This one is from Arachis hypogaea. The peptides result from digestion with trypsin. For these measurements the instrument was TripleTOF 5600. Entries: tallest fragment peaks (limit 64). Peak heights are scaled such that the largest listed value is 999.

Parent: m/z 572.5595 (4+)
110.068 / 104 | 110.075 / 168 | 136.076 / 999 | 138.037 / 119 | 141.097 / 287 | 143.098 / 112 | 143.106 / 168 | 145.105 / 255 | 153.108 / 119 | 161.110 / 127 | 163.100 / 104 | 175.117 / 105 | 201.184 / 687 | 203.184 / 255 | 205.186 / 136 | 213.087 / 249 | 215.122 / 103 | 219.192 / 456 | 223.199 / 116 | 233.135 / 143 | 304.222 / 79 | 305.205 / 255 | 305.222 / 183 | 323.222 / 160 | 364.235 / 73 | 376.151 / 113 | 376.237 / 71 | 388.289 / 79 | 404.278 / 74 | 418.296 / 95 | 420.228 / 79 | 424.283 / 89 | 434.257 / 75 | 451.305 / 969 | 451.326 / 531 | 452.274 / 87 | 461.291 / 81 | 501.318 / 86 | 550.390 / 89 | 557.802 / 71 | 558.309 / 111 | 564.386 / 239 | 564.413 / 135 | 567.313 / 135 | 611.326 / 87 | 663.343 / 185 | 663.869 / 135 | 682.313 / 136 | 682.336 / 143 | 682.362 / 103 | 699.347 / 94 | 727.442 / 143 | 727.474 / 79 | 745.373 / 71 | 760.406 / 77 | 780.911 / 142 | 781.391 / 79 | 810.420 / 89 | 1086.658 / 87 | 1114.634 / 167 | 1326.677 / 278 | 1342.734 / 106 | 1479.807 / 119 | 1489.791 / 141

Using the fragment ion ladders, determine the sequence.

Since the precursor at m/z 572.5595 has charge 4+, its neutral mass is 2286.209 Da.

From a start of water plus a proton (19.018), the y ions read from the C-terminal end:
y1 451.326: +432.308 = K(+304.21)
y2 564.413: +113.087 = L/I
y3 727.474: +163.061 = Y
How far from the last y ion to MH+? 1559.74 = unidentified residues

b ions, from the N-terminus, starting at a proton (1.007):
b1 452.274: +451.267 = F with the terminal +304.21
b2 567.313: +115.039 = D
b3 682.336: +115.023 = D
b4 1114.634: +432.298 = K(+304.21)
b? 1489.791: +375.157 = unidentified residues

The complement of y 727.474 lies 70.96 from b 1489.791: A

Reading, N- to C-terminus: (+304.21)-FDDK(+304.21)(375.157 Da)AYLK(+304.21) (unresolved stretches are given as masses). I and L are not distinguished.

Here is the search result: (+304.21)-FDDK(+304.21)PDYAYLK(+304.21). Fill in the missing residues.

375.157 = PDY (calculated 375.143)
Peptide mass: 2286.266 Da (calculated).

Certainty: 0.99
Fragment matches: 136.076 is Imm-Y | 451.326 is y1 | 1326.677 is b6 | 1114.634 is b4 | 682.336 is b3 | 780.911 is b8^2 | 1489.791 is b7 | 663.869 is b6^2 | 564.413 is y2 | 567.313 is b2 | 376.151 is int. PDY | 424.283 is a1 | 452.274 is b1 | 727.474 is y3 | 760.406 is int. DDK(+304.21)P | 364.235 is y3^2 | 557.802 is b4^2 | 745.373 is b7^2